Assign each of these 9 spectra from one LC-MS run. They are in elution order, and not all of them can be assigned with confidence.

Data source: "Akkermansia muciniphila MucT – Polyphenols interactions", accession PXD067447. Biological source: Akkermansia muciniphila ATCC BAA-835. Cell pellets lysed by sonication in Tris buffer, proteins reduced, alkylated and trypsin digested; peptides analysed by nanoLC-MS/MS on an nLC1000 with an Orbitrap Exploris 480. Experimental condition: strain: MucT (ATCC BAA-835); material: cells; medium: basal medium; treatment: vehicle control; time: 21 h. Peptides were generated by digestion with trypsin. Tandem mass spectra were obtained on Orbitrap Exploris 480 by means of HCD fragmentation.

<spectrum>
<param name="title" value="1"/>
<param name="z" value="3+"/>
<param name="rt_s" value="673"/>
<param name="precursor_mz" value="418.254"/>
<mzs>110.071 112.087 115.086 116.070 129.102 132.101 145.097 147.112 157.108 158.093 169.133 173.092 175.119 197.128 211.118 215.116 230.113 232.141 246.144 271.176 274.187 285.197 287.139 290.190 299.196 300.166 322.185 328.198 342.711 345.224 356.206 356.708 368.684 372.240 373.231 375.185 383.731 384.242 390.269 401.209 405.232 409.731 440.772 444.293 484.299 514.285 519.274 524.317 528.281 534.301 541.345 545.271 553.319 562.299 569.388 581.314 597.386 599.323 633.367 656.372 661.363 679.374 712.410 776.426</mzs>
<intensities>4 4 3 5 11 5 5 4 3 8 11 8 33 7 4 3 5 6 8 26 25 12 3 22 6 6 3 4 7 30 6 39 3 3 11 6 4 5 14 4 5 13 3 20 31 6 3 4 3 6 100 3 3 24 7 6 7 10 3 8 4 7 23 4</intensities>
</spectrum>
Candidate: ARAGKIDPVIGR [firm, 99%]
Share of listed intensity explained: 61%; Bond coverage: 8 of 11; Protein: Chaperone protein ClpB (clpB, B2UQD4); Stretches of unproven order: A1-G4
Peak identities: immonium R-NH3 (112.087), y1-H2O (157.108), y1-NH3 (158.093), int. PV-CO (169.133), y1 (175.119), int. PV (197.128), b2-NH3 (211.118), y2-NH3 (215.116), y2 (232.141), y5 2+ (271.176), b6-H2O 2+ (290.190), b6 2+ (299.196), y3-NH3 (328.198), y3 (345.224), b4 (356.206), b7 2+ (356.708), b8 2+ (405.232), y4 (444.293), b5 (484.299), y5-NH3 (524.317), y5 (541.345), a6 (569.388), b6 (597.386), y6 (656.372), b7 (712.410)

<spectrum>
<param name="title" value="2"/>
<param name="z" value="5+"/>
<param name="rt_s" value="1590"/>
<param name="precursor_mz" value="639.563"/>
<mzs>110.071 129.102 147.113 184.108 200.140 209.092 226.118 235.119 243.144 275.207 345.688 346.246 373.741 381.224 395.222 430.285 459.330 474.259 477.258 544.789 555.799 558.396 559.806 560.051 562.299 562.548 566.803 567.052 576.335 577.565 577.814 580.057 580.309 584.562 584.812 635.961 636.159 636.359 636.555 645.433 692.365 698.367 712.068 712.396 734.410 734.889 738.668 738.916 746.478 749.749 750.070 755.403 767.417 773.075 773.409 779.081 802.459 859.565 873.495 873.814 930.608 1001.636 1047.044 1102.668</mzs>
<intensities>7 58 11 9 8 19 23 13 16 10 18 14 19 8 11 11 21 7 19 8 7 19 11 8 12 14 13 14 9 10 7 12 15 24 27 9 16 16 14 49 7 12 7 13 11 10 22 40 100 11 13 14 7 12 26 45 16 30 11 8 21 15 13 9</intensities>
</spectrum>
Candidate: NKPHVNVGTIGHVDHGKTSLTAAITSVLAKK [firm, 99%]
Share of listed intensity explained: 63%; Bond coverage: 19 of 30; Protein: Elongation factor Tu (tuf, B2UQY9); Stretches of unproven order: N1-K2, P3-H4, G8-T9, G11-D14, H15-L20
Peak identities: immonium H (110.071), y1-H2O (129.102), y1 (147.113), int. AK (200.140), b2-NH3 (226.118), int. PH (235.119), b2 (243.144), y2 (275.207), b6 2+ (345.688), y3 (346.246), y7 2+ (373.741), b7 2+ (395.222), y8 2+ (430.285), y4 (459.330), b9 2+ (474.259), b4 (477.258), y5 (558.396), b5 (576.335), parent-H2O 5+ (635.961), parent-NH3 5+ (636.159), parent-NH3 5+ 13C (636.359), parent-NH3 5+ 13C2 (636.555), y6 (645.433), y21 3+ (712.068), y21 3+ 13C (712.396), b14 2+ (734.889), y7 (746.478), b22 3+ (755.403), b23 3+ (779.081), y24 3+ (802.459), y8 (859.565), y26 3+ (873.495), y9 (930.608), y10 (1001.636), y11 (1102.668)

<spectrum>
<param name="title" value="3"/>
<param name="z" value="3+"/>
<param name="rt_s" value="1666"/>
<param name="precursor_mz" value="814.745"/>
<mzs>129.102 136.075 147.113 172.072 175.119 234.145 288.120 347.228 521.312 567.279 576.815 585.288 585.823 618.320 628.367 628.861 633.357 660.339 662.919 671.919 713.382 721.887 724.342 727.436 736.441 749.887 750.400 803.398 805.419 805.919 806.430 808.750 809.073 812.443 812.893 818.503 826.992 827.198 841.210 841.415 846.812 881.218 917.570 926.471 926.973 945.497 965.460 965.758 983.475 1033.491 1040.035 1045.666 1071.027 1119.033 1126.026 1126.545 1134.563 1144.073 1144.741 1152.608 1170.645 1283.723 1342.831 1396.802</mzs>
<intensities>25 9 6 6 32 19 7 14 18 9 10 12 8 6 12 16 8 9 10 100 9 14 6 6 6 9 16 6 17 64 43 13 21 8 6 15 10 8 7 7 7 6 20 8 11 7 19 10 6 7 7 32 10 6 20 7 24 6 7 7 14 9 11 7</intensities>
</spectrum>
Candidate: GNITQEELDRARNPILNSMDR [tentative, 60%]
Peak identities: b2 (172.072), y1 (175.119), y12-NH3 2+ (713.382), y12 2+ (721.887), parent-H2O 3+ (808.750), parent-NH3 3+ (809.073), y8 (945.497), y18-NH3 2+ (1071.027), b20-NH3 2+ (1126.026), b20 2+ (1134.563)
Likely interfering peptide: TGEPTVKVSGLTILSK, charge 2, m/z 815.48; its peaks: y1 (147.113), y2 (234.145), b3 (288.120), y3 (347.228), b6 (585.288), y8 (818.503), y9 (917.570), y10 (1045.666), y11 (1144.741), b12 (1170.645), b13 (1283.723), y13 (1342.831), b14 (1396.802)

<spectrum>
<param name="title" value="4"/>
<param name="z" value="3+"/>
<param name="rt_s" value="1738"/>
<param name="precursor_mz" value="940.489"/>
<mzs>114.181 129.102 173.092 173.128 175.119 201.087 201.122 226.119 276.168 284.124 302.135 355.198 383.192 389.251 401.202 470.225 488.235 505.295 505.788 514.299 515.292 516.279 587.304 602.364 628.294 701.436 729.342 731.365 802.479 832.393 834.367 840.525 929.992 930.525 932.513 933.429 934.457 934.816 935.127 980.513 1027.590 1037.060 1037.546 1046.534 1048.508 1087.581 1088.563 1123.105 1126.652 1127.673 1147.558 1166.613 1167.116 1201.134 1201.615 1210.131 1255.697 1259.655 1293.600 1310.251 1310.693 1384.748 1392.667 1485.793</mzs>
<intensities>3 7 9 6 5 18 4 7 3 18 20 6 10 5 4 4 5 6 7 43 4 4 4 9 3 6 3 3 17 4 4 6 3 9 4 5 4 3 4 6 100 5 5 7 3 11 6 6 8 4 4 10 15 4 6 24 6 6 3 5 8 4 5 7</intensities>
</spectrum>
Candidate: AETVSSATLTNMKTEEVPQTVNVITR [firm, 99%]
Share of listed intensity explained: 78%; Bond coverage: 20 of 25; Protein: TonB-dependent receptor (Amuc_0336, B2UMW9); Stretches of unproven order: A1-E2, N11-K13, P18-Q19, N22-V23
Peak identities: a2 (173.092), int. TV-CO (173.128), y1 (175.119), b2 (201.087), int. TV (201.122), int. PQ (226.119), y2 (276.168), b3-H2O (284.124), b3 (302.135), b4-H2O (383.192), y3 (389.251), b4 (401.202), b5-H2O (470.225), b5 (488.235), y9-H2O 2+ (505.295), y9-NH3 2+ (505.788), y9 2+ (514.299), y5 (602.364), b7-H2O (628.294), y6 (701.436), b8-H2O (729.342), y7 (802.479), y16 2+ (929.992), parent-NH3 3+ (934.816), y17 2+ (980.513), y9 (1027.590), y18 2+ (1037.060), y19 2+ (1087.581), y20 2+ (1123.105), y10 (1126.652), y21 2+ (1166.613), y21 2+ 13C (1167.116), y22-H2O 2+ (1201.134), y22-NH3 2+ (1201.615), y22 2+ (1210.131), y11 (1255.697), y23 2+ (1259.655), y12 (1384.748), y13 (1485.793)

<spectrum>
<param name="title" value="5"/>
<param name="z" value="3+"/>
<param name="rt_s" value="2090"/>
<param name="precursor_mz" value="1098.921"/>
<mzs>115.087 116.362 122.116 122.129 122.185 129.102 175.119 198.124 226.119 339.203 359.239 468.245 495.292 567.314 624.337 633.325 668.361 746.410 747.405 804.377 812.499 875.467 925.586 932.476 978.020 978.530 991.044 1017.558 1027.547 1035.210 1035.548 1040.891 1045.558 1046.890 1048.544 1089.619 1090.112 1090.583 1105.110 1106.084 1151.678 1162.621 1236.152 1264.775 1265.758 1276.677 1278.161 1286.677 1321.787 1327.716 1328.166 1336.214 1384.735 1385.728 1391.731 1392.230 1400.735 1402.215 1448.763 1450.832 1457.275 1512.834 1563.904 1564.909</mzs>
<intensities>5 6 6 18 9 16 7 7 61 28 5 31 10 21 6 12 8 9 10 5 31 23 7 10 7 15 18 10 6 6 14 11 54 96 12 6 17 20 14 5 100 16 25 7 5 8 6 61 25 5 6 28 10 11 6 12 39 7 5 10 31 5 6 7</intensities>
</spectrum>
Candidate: GVPQIEVTFDIDANGILHVSAKDKGTGKEQK [good, 90%]
Share of listed intensity explained: 46%; Bond coverage: 12 of 30; Protein: Chaperone protein DnaK (dnaK, B2UKV6); Stretches of unproven order: G1-V2, P3-Q4, I11-D12, A13-L17, H18-V19, S20-K24, G25-K31
Peak identities: a2 (129.102), int. PQI (339.203), int. PQIE (468.245), b5 (495.292), int. PQIEV (567.314), b6 (624.337), int. PQIEVT (668.361), y7 (747.405), y19 2+ (991.044), y29 3+ (1046.890), y21 2+ (1105.110), y22 2+ (1162.621), y23 2+ (1236.152), y12 (1276.677), y24-NH3 2+ (1278.161), y24 2+ (1286.677), y25-NH3 2+ (1327.716), y25 2+ (1336.214), y26-H2O 2+ (1391.731), y26-NH3 2+ (1392.230), y26 2+ (1400.735), y27-NH3 2+ (1448.763), y27 2+ (1457.275), y14 (1512.834)
Likely interfering peptide: KIFEDLEGLPEIPEKVALR, charge 2, m/z 1098.62; its peaks: y1 (175.119), y3 (359.239), b5 (633.325), b6 (746.410), y7 (812.499), y8 (925.586), b8 (932.476), b9 (1045.558), y10 (1151.678), y11 (1264.775), y12 (1321.787), b12 (1384.735), y13 (1450.832)

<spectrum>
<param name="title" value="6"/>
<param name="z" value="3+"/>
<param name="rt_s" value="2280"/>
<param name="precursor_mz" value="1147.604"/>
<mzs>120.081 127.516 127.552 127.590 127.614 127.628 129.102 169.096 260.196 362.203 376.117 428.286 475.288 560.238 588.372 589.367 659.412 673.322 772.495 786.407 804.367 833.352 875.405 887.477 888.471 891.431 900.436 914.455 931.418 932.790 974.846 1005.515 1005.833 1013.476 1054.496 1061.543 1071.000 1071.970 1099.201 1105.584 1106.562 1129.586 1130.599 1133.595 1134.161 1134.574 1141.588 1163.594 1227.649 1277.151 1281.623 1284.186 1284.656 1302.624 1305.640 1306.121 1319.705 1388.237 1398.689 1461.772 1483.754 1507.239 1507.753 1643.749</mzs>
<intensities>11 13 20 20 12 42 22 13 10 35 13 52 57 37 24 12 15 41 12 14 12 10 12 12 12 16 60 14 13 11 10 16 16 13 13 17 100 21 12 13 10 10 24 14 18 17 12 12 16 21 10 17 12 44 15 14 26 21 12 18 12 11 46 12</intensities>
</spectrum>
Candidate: YGAEVFHALKDVLHDRGLSTAVGDEGGFAPALK [tentative, 60%]
Peak identities: immonium F (120.081), y1-H2O (129.102), y2 (260.196), y4 (428.286), y17-H2O 2+ (786.407), b7 (804.367), b8 (875.405), parent-H2O 3+ (1141.588), b29 2+ (1507.239)

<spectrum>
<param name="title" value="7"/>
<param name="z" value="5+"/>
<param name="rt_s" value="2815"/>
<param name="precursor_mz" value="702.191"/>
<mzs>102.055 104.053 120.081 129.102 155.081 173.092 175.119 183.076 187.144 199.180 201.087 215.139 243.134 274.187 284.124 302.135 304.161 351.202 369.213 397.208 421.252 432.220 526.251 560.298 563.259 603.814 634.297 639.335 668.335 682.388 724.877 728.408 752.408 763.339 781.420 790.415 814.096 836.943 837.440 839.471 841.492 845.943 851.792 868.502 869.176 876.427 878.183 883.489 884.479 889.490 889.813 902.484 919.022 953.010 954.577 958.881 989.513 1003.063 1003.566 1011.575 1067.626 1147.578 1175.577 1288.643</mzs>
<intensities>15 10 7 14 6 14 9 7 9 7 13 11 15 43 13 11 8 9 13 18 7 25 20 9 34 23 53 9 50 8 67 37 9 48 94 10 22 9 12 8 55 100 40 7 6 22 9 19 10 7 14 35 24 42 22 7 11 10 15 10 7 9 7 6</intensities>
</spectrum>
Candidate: KGPIFANLILADEINRAPAKVQSALLEAMQER [firm, 99%]
Share of listed intensity explained: 38%; Bond coverage: 16 of 31; Protein: ATPase associated with various cellular activities AAA_3 (Amuc_1781, B2UMP3); Stretches of unproven order: K1-N7, D12-A17, P18-A19, K20-Q22, S23-A24
Peak identities: immonium E (102.055), immonium M (104.053), immonium F (120.081), y1 (175.119), y2 (304.161), b8 2+ (421.252), y3 (432.220), y4 (563.259), y5 (634.297), b7 (728.408), y6 (763.339), y21 3+ (790.415), y22 3+ (814.096), b8 (841.492), y23 3+ (851.792), y7 (876.427), b17 2+ (919.022), b9 (954.577), y8 (989.513), b19 2+ (1003.063), b19 2+ 13C (1003.566), y10 (1147.578)

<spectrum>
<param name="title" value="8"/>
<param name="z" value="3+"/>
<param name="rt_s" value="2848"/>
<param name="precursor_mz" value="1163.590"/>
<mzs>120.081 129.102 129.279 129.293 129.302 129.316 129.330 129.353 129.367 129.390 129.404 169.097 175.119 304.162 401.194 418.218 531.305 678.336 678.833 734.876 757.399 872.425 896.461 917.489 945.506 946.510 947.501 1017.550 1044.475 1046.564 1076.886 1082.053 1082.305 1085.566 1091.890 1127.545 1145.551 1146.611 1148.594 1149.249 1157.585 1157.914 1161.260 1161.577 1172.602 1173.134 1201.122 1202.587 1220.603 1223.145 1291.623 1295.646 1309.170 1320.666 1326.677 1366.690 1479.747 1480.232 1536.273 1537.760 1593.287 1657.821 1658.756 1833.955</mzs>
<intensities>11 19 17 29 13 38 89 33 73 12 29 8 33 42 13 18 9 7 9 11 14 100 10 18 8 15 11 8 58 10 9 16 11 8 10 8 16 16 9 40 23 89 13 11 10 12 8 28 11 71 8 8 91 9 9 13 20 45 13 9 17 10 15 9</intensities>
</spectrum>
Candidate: NFRLPEDGDTPIIMVGPGTGIAPFRAFWEER [good, 90%]
Share of listed intensity explained: 50%; Bond coverage: 11 of 30; Protein: assimilatory sulfite reductase (NADPH) (Amuc_0631, B2UPJ1); Stretches of unproven order: N1-R3, P5-E6, G8-D9, P11-I12, M14-R25, A26-E29
Peak identities: immonium F (120.081), int. AP (169.097), y1 (175.119), y2 (304.162), b3-NH3 (401.194), b3 (418.218), b4 (531.305), b12 2+ (678.336), b12 2+ 13C (678.833), b13 2+ (734.876), b6 (757.399), b7 (872.425), b9 (1044.475), b21-H2O 2+ (1082.053), parent-H2O 3+ (1157.585), parent-NH3 3+ (1157.914), y21 2+ (1172.602), y9-NH3 (1220.603), y22 2+ (1223.145), y10-NH3 (1291.623), y24 2+ (1309.170), b25 2+ (1326.677), y25 2+ (1366.690), y27 2+ (1479.747), y28 2+ (1536.273), b29 2+ (1593.287), b30 2+ (1657.821)

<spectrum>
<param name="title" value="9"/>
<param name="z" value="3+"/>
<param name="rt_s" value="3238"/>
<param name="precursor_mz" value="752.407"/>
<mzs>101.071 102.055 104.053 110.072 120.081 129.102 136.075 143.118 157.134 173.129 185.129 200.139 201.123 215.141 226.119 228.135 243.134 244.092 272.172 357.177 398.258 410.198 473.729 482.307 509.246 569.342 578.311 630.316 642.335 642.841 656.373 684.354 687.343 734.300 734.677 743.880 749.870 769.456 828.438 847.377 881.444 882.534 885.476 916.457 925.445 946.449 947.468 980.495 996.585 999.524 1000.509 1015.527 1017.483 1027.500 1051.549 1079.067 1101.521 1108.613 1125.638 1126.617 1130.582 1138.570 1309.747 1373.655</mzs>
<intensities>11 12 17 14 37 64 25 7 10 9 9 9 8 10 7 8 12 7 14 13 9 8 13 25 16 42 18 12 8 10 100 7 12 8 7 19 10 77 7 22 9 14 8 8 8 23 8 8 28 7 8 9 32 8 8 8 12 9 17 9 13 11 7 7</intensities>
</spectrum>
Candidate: MGKADQCIVALENLLSSPLPR [good, 90%]
Share of listed intensity explained: 63%; Bond coverage: 12 of 20; Protein: TPR repeat-containing protein (Amuc_0466, B2UNJ2); Stretches of unproven order: M1-C7, P18-L19, P20-R21
Peak identities: immonium Q (101.071), immonium E (102.055), immonium M (104.053), int. AL-CO (157.134), int. LS-CO (173.129), int. AL (185.129), int. KA (200.139), int. LS (201.123), int. LE-CO (215.141), int. NL (228.135), int. LE (243.134), int. DQ (244.092), y2 (272.172), int. LEN (357.177), b9 2+ (473.729), y4 (482.307), b10 2+ (509.246), y5 (569.342), b12 2+ (630.316), y6 (656.373), b7 (734.300), b14 2+ (743.880), y7 (769.456), b8 (847.377), y8 (882.534), b9 (946.449), y9 (996.585), b10 (1017.483), y10-NH3 (1108.613), y10 (1125.638), b11 (1130.582), y12 (1309.747), b13 (1373.655)